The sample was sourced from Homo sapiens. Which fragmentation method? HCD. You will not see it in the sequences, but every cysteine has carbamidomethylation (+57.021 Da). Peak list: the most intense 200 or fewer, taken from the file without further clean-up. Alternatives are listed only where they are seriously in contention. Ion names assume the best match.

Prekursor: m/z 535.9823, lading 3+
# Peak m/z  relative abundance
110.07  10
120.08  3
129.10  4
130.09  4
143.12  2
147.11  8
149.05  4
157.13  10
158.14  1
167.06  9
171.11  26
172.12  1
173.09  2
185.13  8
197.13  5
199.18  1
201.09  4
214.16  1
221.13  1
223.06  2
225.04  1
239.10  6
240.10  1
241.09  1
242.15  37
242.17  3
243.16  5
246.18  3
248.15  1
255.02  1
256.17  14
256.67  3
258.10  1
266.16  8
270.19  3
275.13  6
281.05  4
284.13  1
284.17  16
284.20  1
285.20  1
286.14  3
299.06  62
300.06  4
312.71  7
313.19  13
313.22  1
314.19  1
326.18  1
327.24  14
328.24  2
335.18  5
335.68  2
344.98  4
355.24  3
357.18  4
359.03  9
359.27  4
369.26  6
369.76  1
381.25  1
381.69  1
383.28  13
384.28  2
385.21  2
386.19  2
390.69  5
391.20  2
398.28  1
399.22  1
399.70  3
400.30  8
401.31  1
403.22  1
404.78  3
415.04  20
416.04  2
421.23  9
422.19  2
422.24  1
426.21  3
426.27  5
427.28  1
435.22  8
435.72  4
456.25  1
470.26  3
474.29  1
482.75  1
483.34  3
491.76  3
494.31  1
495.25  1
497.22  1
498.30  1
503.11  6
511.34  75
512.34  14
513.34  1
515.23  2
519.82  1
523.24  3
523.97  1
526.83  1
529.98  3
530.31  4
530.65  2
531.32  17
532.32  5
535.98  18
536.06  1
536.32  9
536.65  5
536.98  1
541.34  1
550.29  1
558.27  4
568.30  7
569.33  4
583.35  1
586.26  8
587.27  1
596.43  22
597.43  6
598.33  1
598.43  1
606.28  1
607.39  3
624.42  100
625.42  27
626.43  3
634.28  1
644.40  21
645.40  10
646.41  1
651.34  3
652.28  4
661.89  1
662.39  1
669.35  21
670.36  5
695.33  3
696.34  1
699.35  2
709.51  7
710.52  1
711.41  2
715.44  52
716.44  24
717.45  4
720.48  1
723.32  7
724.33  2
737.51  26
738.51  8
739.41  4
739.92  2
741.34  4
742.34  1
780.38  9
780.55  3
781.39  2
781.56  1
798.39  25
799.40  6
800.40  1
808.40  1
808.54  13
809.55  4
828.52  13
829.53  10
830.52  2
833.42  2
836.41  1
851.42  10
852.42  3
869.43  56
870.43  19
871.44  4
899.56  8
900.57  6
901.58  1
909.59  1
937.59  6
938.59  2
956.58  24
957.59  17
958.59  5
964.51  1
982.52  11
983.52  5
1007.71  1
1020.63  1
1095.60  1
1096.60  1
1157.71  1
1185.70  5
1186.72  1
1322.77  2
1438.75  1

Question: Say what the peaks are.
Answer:
147.11: y1 +K
284.17: y2 +H
421.23: y3 +H
568.30: y4 +F
669.35: y5 +T
335.18: y5++
798.39: y6 +E
399.70: y6++
869.43: y7 +A
435.22: y7++
982.52: y8 +L
491.76: y8++
1095.60: y9 +L
270.19: b2 +RI
383.28: b3 +L
511.34: b4 +Q
256.17: b4++
624.42: b5 +L
312.71: b5++
737.51: b6 +L
369.26: b6++
808.54: b7 +A
404.78: b7++
937.59: b8 +E
519.82: b9++ +T
1185.70: b10 +F
1322.77: b11 +H
661.89: b11++
129.10: y1-H2O
130.09: y1-NH3
266.16: y2-H2O
403.22: y3-H2O
550.29: y4-H2O
651.34: y5-H2O
780.38: y6-H2O
390.69: y6-H2O++
851.42: y7-H2O
426.21: y7-H2O++
964.51: y8-H2O
482.75: y8-H2O++
494.31: b4-NH3
607.39: b5-NH3
720.48: b6-NH3
1020.63: b9-H2O
483.34: a4
596.43: a5
709.51: a6
780.55: a7
909.59: a8
1157.71: a10
529.98: parent-H2O+++
530.31: parent-NH3+++
535.98: parent+++
157.13: internal-LA-CO
173.09: internal-AE-CO
185.13: internal-LA
201.09: internal-AE
214.16: internal-LQ-CO
242.15: internal-LQ
275.13: internal-HH
355.24: internal-ILQ
386.19: internal-TFH
422.19: internal-FHH
426.27: internal-QLLA
515.23: internal-ETFH
523.24: internal-TFHH
110.07: immonium H
120.08: immonium F
158.14: internal-LA-CO 13C
243.16: internal-LQ 13C
256.67: b4++ 13C
313.22: b5++ 13C
335.68: y5++ 13C
369.76: b6++ 13C
384.28: b3 13C
391.20: y6-H2O++ 13C
427.28: internal-QLLA 13C
435.72: y7++ 13C
512.34: b4 13C
513.34: b4 13C2
530.65: parent-NH3+++ 13C
536.32: parent+++ 13C
536.65: parent+++ 13C2
536.98: parent+++ 13C3
597.43: a5 13C
598.43: a5 13C2
625.42: b5 13C
626.43: b5 13C2
662.39: b11++ 13C
670.36: y5 13C
710.52: a6 13C
738.51: b6 13C
781.39: y6-H2O 13C
781.56: a7 13C
799.40: y6 13C
800.40: y6 13C2
809.55: b7 13C
852.42: y7-H2O 13C
870.43: y7 13C
871.44: y7 13C2
938.59: b8 13C
983.52: y8 13C
1096.60: y9 13C

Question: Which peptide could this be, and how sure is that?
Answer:
1) RILQLLAETFHHK (0.99)

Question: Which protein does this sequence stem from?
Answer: tRNA (34-2'-O)-methyltransferase regulator WDR6 (WDR6, Q9NNW5), residues 898 to 910.

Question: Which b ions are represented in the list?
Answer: b2, b3, b4, b5, b6, b7, b8, b9, b10 and b11.

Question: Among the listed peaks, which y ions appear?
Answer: y1, y2, y3, y4, y5, y6, y7, y8 and y9.

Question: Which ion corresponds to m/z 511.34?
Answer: It is b4 at m/z 511.34: the first 4 residues (RILQ), charge 1+.